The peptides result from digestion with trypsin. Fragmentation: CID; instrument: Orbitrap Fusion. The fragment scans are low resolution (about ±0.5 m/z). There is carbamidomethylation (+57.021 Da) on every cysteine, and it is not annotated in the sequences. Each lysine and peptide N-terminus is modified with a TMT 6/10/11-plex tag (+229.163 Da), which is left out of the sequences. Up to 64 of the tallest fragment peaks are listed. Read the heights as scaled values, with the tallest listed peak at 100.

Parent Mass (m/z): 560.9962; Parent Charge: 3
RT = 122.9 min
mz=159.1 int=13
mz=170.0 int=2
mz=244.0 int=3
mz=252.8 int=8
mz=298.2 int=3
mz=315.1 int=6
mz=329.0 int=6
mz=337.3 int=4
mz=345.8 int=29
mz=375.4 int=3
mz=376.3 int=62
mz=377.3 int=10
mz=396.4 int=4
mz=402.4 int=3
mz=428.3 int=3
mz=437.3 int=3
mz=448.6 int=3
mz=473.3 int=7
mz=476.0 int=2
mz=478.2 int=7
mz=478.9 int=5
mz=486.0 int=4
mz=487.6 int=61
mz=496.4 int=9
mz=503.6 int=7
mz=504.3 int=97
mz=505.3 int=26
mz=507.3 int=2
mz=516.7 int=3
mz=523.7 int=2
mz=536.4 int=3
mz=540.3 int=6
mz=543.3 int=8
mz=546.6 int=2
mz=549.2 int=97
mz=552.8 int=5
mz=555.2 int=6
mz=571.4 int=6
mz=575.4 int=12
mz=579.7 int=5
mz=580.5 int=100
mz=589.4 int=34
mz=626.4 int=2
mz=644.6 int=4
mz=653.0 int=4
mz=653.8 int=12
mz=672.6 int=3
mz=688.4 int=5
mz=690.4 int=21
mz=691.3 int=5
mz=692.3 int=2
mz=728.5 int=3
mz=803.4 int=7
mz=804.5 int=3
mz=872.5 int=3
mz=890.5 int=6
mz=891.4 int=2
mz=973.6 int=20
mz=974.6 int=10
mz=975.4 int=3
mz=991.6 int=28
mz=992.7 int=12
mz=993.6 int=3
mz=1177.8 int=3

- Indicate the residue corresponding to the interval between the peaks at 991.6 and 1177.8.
  It works out to 186.2, which fits tryptophan (W) (residue mass 186.1).

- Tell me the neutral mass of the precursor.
  M = (m/z − 1.00728) × 3 = 1679.967 Da.

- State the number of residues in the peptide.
  10 residues long.

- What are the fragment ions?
  - 376.3: y1 +K
- 504.3: y2 +Q
- 252.8: y2(2+)
- 690.4: y3 +W
- 345.8: y3(2+)
- 428.3: b2 +VV
- 575.4: b3 +F
- 688.4: b4 +I
- 803.4: b5 +D
- 402.4: b5(2+)
- 890.5: b6 +S
- 991.6: b7 +T
- 496.4: b7(2+)
- 1177.8: b8 +W
- 589.4: b8(2+)
- 653.8: b9(2+) +Q
- 973.6: b7-18
- 487.6: b7-18(2+)
- 580.5: b8-18(2+)
- 159.1: imm(W)
- 377.3: y1 isotope
- 505.3: y2 isotope
- 691.3: y3 isotope
- 804.5: b5 isotope
- 891.4: b6 isotope
- 974.6: b7-18 isotope
- 992.7: b7 isotope

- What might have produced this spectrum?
  1) VVFIDSTWQK (99%)

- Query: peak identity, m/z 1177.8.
  The signal at m/z 1177.8 is annotated b8: the first 8 residues (VVFIDSTW), charge 1+.

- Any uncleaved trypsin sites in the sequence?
  Missed cleavages: none.